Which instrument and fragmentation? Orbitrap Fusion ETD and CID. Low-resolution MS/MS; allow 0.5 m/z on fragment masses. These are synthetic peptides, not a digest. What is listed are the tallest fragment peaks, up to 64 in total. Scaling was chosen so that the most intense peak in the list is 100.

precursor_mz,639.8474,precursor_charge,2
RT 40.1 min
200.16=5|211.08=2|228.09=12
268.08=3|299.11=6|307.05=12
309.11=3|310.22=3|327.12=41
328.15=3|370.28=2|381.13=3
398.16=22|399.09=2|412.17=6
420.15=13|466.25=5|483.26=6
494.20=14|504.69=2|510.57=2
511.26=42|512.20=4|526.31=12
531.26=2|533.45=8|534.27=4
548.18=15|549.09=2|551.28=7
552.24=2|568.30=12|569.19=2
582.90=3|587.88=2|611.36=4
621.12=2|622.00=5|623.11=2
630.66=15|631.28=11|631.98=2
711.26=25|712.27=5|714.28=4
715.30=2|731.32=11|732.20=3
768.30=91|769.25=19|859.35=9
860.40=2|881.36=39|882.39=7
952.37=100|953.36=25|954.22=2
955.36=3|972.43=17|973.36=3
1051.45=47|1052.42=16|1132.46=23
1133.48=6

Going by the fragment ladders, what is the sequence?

A neutral mass of 1277.680 Da follows from the precursor at m/z 639.8474 with charge 2+.

With water plus a proton (19.018) as the starting point, the y ladder from the C-terminus reads:
y2 307.05: +288.03 = possibly C(+57.02) + K/Q
y3 420.15: +113.10 = L/I
y4 548.18: +128.03 = K/Q
y5 711.26: +163.08 = Y
y6 768.30: +57.04 = G
y7 881.36: +113.06 = L/I
y8 952.37: +71.01 = A
y9 1051.45: +99.08 = V
Final y -> MH+: 227.24 = possibly A + R, or K/Q + V, or L/I + N

With a proton (1.007) as the starting point, the b ladder from the N-terminus reads:
b2 228.09: +227.08 = possibly A + R, or K/Q + V, or L/I + N
b3 327.12: +99.03 = V
b4 398.16: +71.04 = A
b5 511.26: +113.10 = L/I
b6 568.30: +57.04 = G
b7 731.32: +163.02 = Y
b8 859.35: +128.03 = K/Q
b9 972.43: +113.08 = L/I
b10 1132.46: +160.03 = C(+57.02)
From: last b ion; to: whole peptide (MH+ - H2O); difference: 128.22 = K/Q

Putting the steps together: [gap 227.08]VALGY(K/Q)LC(cam)(K/Q). This is not a full sequence. L stands for leucine or isoleucine, which have the same mass.

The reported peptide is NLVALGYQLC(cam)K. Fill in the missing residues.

NL accounts for the 227.08 gap (calc. 227.127).
Calculated mass 1277.680 Da; observed 1277.680 Da.

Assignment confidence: very strong, 99%
Assignments: 307.05 = y2 +C(cam)K; 420.15 = y3 +L; 548.18 = y4 +Q; 711.26 = y5 +Y; 768.30 = y6 +G; 881.36 = y7 +L; 952.37 = y8 +A; 1051.45 = y9 +V; 526.31 = y9^2; 582.90 = y10^2 +L; 228.09 = b2 +NL; 327.12 = b3 +V; 398.16 = b4 +A; 511.26 = b5 +L; 568.30 = b6 +G; 731.32 = b7 +Y; 859.35 = b8 +Q; 972.43 = b9 +L; 1132.46 = b10 +C(cam); 211.08 = b2-17; 309.11 = b3-18; 381.13 = b4-17; 494.20 = b5-17; 551.28 = b6-17; 714.28 = b7-17; 955.36 = b9-17; 200.16 = a2; 299.11 = a3; 483.26 = a5; 630.66 = prec-18^2; 399.09 = b4+i; 512.20 = b5+i; 549.09 = y4+i; 552.24 = b6-17+i; 569.19 = b6+i; 712.27 = y5+i; 715.30 = b7-17+i; 732.20 = b7+i; 769.25 = y6+i; 860.40 = b8+i; 882.39 = y7+i; 953.36 = y8+i; 973.36 = b9+i; 1052.42 = y9+i; 1133.48 = b10+i